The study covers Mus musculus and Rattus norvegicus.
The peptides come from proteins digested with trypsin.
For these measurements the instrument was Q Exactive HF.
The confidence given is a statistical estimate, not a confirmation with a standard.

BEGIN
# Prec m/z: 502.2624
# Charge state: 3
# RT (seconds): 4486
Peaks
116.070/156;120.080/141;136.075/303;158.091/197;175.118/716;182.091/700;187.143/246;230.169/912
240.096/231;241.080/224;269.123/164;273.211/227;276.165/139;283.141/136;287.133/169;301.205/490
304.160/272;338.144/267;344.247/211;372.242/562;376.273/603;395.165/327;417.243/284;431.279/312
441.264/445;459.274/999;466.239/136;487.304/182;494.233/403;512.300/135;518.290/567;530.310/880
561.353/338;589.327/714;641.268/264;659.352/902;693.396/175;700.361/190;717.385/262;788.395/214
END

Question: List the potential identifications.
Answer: [TMT6plex]-AASAEEQATIER
Posterior probability: 0.99

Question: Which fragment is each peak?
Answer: [(158.091, "y1-NH3"), (175.118, "y1"), (230.169, "tag ion"), (273.211, "a1"), (287.133, "y2-NH3"), (301.205, "b1"), (304.160, "y2"), (344.247, "a2"), (372.242, "b2"), (417.243, "y3"), (431.279, "a3"), (441.264, "b3-H2O"), (459.274, "b3"), (512.300, "b4-H2O"), (518.290, "y4"), (530.310, "b4"), (589.327, "y5"), (659.352, "b5"), (700.361, "y6-NH3"), (717.385, "y6"), (788.395, "b6")]

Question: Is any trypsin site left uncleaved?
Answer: No, none.